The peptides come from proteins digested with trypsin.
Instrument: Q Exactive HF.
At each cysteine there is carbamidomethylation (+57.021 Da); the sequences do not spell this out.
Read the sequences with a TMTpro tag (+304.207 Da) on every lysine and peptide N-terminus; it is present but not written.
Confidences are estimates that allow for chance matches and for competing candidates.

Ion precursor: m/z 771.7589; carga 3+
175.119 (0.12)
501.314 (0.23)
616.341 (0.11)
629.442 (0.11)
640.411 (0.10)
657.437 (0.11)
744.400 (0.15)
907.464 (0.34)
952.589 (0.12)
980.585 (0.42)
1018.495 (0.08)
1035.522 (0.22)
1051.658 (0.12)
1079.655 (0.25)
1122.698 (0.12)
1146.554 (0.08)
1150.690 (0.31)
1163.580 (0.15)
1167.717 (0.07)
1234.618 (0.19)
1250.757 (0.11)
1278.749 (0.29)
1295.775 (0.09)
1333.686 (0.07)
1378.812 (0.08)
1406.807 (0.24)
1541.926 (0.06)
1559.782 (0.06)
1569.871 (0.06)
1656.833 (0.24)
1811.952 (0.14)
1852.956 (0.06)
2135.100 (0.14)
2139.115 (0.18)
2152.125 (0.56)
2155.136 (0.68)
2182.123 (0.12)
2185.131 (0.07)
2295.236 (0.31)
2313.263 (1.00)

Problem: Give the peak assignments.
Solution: 175.119 y1+, 501.314 y4+, 616.341 y5+, 629.442 a3+, 640.411 b3-NH3+, 657.437 b3+, 744.400 y6+, 907.464 y7+, 952.589 a6+, 980.585 b6+, 1018.495 y8-NH3+, 1035.522 y8+, 1051.658 a7+, 1079.655 b7+, 1122.698 a8+, 1146.554 y9-NH3+, 1150.690 b8+, 1163.580 y9+, 1234.618 y10+, 1250.757 a9+, 1278.749 b9+, 1333.686 y11+, 1378.812 a10+, 1406.807 b10+, 1559.782 y13+, 1569.871 b11+, 1656.833 y14+, 1852.956 y16+, 2313.263 prec+

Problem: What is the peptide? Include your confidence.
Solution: RPVPPEVAQQYQDVVQR
Confidence: high
Other candidates: none